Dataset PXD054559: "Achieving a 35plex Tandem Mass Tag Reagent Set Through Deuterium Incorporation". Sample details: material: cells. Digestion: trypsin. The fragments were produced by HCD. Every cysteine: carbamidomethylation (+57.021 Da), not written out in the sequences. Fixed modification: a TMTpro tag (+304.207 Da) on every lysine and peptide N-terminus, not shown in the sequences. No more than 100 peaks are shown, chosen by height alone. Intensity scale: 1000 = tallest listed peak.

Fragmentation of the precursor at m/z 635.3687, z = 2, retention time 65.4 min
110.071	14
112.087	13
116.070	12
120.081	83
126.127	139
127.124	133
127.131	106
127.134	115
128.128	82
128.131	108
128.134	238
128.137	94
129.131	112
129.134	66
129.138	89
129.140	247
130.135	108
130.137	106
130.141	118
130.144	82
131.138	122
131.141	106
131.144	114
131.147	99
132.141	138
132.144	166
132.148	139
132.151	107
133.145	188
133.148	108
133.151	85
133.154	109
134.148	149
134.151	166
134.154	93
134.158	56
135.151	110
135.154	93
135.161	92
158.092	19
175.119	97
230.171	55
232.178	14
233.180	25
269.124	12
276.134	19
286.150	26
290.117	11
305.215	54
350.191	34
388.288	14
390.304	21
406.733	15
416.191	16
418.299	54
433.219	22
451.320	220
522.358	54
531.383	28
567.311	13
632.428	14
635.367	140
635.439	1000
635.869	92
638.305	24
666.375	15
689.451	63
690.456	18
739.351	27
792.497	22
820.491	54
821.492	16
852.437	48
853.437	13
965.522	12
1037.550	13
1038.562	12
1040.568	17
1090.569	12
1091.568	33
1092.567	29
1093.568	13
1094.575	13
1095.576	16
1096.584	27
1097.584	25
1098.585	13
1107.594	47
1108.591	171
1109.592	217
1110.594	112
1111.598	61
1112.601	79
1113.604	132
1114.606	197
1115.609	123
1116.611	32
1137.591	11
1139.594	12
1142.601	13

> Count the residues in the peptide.
Length: 8 residues.

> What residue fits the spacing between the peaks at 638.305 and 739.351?
The difference is 101.046, which corresponds to threonine (T), residue mass 101.048.

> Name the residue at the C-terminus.
Arginine (R)

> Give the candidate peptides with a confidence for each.
LITGMFQR (very high, 99%)

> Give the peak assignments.
  112.087 Imm-R-NH3
  120.081 Imm-F
  126.127 tag reporter
  127.124 tag reporter
  127.131 tag reporter
  127.134 tag reporter
  128.128 tag reporter
  128.131 tag reporter
  128.134 tag reporter
  128.137 tag reporter
  129.131 tag reporter
  129.134 tag reporter
  129.138 tag reporter
  129.140 tag reporter
  130.135 tag reporter
  130.137 tag reporter
  130.141 tag reporter
  130.144 tag reporter
  131.138 tag reporter
  131.141 tag reporter
  131.144 tag reporter
  131.147 tag reporter
  132.141 tag reporter
  132.144 tag reporter
  132.148 tag reporter
  132.151 tag reporter
  133.145 tag reporter
  133.148 tag reporter
  133.151 tag reporter
  133.154 tag reporter
  134.148 tag reporter
  134.151 tag reporter
  134.154 tag reporter
  134.158 tag reporter
  135.151 tag reporter
  135.154 tag reporter
  135.161 tag reporter
  158.092 y1-NH3+
  175.119 y1+
  286.150 y2-NH3+
  290.117 int TGM
  305.215 cleaved tag
  390.304 a1+
  418.299 b1+
  433.219 y3-NH3+
  531.383 b2+
  632.428 b3+
  635.367 precursor++
  635.869 precursor++ M+1
  638.305 y5+
  689.451 b4+
  690.456 b4+ M+1
  739.351 y6+
  792.497 a5+
  820.491 b5+
  821.492 b5+ M+1
  852.437 y7+
  853.437 y7+ M+1

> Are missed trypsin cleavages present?
The peptide contains none.

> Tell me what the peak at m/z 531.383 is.
The identity of the m/z 531.383 peak is b2+: the first 2 residues (LI), charge 1+.

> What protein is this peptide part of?
Elongation factor 1-gamma (EEF1G, P26641), residues 341 to 348.